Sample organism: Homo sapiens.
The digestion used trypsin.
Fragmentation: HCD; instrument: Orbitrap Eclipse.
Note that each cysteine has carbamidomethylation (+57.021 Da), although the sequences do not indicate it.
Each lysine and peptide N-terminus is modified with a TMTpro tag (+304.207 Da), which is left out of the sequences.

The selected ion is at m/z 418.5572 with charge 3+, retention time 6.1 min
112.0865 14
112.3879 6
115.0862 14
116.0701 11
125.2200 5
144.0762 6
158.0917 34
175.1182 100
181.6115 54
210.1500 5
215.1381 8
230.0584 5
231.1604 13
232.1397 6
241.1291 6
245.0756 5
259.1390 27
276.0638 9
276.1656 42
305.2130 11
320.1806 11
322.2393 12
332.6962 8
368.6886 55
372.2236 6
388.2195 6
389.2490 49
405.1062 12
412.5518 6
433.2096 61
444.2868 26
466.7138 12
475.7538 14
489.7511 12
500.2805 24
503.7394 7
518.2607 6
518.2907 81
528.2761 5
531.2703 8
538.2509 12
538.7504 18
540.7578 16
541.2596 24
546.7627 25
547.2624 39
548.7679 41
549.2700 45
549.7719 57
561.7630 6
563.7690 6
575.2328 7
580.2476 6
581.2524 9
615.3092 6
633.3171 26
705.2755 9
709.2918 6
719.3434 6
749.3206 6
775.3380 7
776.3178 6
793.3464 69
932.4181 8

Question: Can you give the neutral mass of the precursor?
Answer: 1252.650 Da, from (m/z − 1.00728) × 3.

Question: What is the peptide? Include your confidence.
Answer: RCDELTR
Estimated probability: 99%
Runners-up: -

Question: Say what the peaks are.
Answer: 175.1182 y(1); 518.2907 y(4); 793.3464 y(6); 433.2096 b(4)++; 368.6886 b(3)++; 389.2490 y(3); 276.1656 y(2); 158.0917 y(1)-NH3; 259.1390 y(2)-NH3; 633.3171 y(5); 500.2805 y(4)-H2O; 112.0865 imm(R-NH3); 231.1604 b(1)++; 405.1062 int CDE; 489.7511 b(5)++; 305.2130 tag ion; 276.0638 int CD; 531.2703 b(6)-H2O++; 215.1381 int LT; 775.3380 y(6)-H2O; 615.3092 y(5)-H2O; 372.2236 y(3)-NH3; 412.5518 parent-H2O+++; 776.3178 y(6)-NH3; 719.3434 b(3)-NH3; 245.0756 int DE